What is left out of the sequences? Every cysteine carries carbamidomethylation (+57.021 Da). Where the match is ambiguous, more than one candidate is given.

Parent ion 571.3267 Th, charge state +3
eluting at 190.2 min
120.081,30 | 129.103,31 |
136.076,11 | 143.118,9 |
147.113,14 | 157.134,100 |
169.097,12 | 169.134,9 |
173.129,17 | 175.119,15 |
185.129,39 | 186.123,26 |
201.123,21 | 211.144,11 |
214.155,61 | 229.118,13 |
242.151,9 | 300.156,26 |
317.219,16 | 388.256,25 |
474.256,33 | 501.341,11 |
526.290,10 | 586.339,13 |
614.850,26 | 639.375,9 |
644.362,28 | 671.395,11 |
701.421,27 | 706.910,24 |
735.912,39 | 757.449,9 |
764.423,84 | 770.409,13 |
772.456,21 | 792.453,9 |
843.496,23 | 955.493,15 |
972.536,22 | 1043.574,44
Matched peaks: no ion series assigned
Candidate: unknown
Measured neutral mass: 1710.958 Da

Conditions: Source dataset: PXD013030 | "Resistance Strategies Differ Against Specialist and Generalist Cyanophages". Sample details: organism: Synechococcus; treatment: cyanophage infection. Proteins were proteolysed with trypsin. Precursors were fragmented using HCD; instrument: Q Exactive.